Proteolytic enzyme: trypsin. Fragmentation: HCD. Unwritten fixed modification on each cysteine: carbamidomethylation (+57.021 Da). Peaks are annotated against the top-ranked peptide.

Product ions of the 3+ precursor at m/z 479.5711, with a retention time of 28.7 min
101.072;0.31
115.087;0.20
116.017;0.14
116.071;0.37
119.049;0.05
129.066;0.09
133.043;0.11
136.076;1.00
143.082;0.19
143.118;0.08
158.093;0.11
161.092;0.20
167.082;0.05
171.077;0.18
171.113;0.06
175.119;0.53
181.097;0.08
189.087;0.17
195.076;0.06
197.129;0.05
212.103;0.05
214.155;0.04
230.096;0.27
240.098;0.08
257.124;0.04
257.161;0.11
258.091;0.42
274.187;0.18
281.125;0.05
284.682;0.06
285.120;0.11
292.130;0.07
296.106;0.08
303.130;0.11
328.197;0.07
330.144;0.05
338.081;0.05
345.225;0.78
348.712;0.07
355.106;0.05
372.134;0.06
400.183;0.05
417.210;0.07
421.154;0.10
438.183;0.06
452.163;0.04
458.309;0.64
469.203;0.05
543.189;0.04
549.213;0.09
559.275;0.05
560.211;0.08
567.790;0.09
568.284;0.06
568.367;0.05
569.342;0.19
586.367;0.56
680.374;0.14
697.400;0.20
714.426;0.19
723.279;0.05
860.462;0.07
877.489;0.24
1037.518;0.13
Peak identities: 175.119 y1, 274.187 y2, 345.225 y3, 458.309 y4, 586.367 y5, 714.426 y6, 877.489 y7, 1037.518 y8, 567.790 y9²⁺, 189.087 b2, 303.130 b3, 400.183 b4, 560.211 b5, 723.279 b6, 158.093 y1-NH3, 257.161 y2-NH3, 328.197 y3-NH3, 569.342 y5-NH3, 697.400 y6-NH3, 860.462 y7-NH3, 559.275 y9-NH3²⁺, 171.077 b2-H2O, 285.120 b3-H2O, 543.189 b5-NH3, 161.092 a2, 143.118 internal-AV-CO, 171.113 internal-AV, 212.103 internal-NP, 230.096 internal-PC-CO, 257.124 internal-QQ, 258.091 internal-PC, 292.130 internal-YQ, 372.134 internal-NPC, 421.154 internal-PCY, 452.163 internal-CYQ, 549.213 internal-PCYQ, 101.072 Imm-Q, 133.043 Imm-C(cam), 136.076 Imm-Y
Suggested sequence: STNPCYQQLAVR
P(correct): 99%
Measured neutral mass: 1435.691 Da
Residues whose order the peaks leave open: S1-T2